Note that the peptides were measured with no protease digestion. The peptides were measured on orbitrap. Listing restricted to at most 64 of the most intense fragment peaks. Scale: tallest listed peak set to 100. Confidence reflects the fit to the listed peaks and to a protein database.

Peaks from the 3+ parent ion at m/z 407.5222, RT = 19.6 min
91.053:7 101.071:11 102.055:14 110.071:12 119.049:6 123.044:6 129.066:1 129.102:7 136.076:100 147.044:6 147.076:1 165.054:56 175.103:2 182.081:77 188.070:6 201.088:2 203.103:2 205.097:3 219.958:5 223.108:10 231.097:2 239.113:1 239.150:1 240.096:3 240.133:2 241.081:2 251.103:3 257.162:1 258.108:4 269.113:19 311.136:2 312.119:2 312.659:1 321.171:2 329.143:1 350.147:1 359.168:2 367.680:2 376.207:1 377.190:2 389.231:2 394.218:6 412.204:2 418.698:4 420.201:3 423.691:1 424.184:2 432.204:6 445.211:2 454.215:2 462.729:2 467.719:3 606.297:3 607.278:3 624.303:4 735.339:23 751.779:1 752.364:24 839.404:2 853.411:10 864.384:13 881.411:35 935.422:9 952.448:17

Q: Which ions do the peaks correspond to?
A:
182.081  y1 +Y
269.113  y2 +S
257.162  b2 +KQ
394.218  b3 +H
624.303  b5 +TE
312.659  b5++
752.364  b6 +Q
881.411  b7 +E
952.448  b8 +A
251.103  y2-H2O
239.150  b2-H2O
240.133  b2-NH3
376.207  b3-H2O
377.190  b3-NH3
606.297  b5-H2O
607.278  b5-NH3
735.339  b6-NH3
367.680  b6-H2O++
864.384  b7-NH3
432.204  b7-H2O++
935.422  b8-NH3
467.719  b8-H2O++
853.411  a7
201.088  internal-EA
203.103  internal-TE-CO
231.097  internal-TE
239.113  internal-HT
240.096  internal-EQ-H2O
258.108  internal-EQ
311.136  internal-QEA-H2O
329.143  internal-QEA
101.071  Imm-Q
102.055  Imm-E
110.071  Imm-H
136.076  Imm-Y

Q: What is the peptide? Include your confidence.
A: KQHTEQEASY
Conf.: firm, 99%